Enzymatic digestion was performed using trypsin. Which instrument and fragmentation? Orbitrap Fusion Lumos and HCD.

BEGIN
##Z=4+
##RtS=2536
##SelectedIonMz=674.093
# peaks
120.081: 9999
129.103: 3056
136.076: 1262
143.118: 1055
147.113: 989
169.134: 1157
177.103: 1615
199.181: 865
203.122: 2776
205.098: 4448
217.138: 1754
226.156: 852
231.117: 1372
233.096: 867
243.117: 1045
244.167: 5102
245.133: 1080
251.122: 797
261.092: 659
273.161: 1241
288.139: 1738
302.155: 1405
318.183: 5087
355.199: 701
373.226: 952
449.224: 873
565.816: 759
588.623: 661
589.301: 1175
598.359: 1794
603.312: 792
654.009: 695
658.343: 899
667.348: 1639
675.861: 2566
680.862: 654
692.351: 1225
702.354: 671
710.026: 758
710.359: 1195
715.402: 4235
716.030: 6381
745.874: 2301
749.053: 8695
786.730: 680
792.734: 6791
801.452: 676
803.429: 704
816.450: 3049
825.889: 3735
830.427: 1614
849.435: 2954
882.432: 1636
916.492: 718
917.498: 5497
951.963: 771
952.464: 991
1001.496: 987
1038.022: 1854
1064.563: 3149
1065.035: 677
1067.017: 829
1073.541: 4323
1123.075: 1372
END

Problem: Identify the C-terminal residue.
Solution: K, that is, lysine.

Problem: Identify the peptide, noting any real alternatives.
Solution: FGLMVADENDKITEFQEKPKEPK (very high, 99%)

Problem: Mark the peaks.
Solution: 120.08 -> imm(F) | 129.10 -> y1-H2O | 147.11 -> y1 | 177.10 -> a2 | 203.12 -> internal MV-CO | 205.10 -> b2 | 217.14 -> internal LM-CO | 226.16 -> y2-H2O | 231.12 -> internal MV | 244.17 -> y2 | 245.13 -> internal LM | 302.16 -> internal GLM | 318.18 -> b3 | 355.20 -> y3-H2O | 449.22 -> b4 | 565.82 -> y9++ | 598.36 -> y5 | 654.01 -> y16+++ | 680.86 -> y11++ | 692.35 -> y17+++ | 716.03 -> y18+++ | 749.05 -> y19+++ | 792.73 -> y20+++ | 801.45 -> y13++ | 830.43 -> y21+++ | 849.44 -> y22+++ | 1038.02 -> y17++ | 1065.04 -> y18-NH3++ | 1073.54 -> y18++ | 1123.08 -> y19++

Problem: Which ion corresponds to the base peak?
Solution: m/z 120.081 is identified as imm(F), representing the immonium ion of phenylalanine.

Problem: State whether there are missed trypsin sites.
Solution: 2 skipped, after K11 and K20.

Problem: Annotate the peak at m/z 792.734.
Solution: Ion y20+++ is the peak at m/z 792.734: the last 20 residues (MVADENDKITEFQEKPKEPK), charge 3+.